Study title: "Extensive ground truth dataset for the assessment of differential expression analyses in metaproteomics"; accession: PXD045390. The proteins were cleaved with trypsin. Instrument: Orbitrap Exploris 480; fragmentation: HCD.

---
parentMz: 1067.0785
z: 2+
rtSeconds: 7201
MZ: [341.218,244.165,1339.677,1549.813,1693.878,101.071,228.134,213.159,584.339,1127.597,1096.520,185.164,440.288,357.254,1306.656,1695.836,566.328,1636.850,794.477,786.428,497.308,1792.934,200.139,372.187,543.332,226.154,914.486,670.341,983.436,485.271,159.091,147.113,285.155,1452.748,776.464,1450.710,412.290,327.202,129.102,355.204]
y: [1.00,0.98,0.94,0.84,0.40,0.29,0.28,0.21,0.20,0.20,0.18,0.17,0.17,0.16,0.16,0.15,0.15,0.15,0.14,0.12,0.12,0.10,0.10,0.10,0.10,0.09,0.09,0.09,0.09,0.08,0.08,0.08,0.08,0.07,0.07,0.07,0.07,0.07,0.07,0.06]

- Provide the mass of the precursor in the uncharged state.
  2132.142 Da. Working: subtract the proton mass 1.00728 from the m/z, then multiply by 2.

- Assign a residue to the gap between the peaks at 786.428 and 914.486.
  Gap 128.058: glutamine (Q), residue mass 128.059.

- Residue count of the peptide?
  Residue count: 20.

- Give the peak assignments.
  m/z 147.113: y1
m/z 244.165: y2
m/z 543.332: y4
m/z 786.428: y6
m/z 914.486: y7
m/z 1127.597: y10
m/z 1339.677: y12
m/z 670.341: y12^2
m/z 1452.748: y13
m/z 1549.813: y14
m/z 1636.850: y15
m/z 1693.878: y16
m/z 1792.934: y17
m/z 213.159: b2
m/z 341.218: b3
m/z 440.288: b4
m/z 497.308: b5
m/z 584.339: b6
m/z 794.477: b8
m/z 129.102: y1-H2O
m/z 226.154: y2-H2O
m/z 566.328: b6-H2O
m/z 776.464: b8-H2O
m/z 185.164: a2
m/z 412.290: a4
m/z 200.139: int(VQ-CO)
m/z 228.134: int(VQ)
m/z 285.155: int(QVG)
m/z 327.202: int(VQV)
m/z 372.187: int(QVGS)
m/z 101.071: Imm-Q
m/z 159.091: Imm-W

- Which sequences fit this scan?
  IVQVGSPLPDGGVQGWWIPK
Est. probability: 99%

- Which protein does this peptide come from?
  Substrate-binding component of ABC transporter (qatX3, Q1M3U9, Rhizobium johnstonii), residues 102 to 121; it is shared, with other genes numbering 15.

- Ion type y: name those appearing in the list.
  y1, y2, y4, y6, y7, y10, y12, y13, y14, y15, y16 and y17.

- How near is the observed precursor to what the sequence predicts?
  Calculated m/z: 1067.0782; error: +0.3 ppm.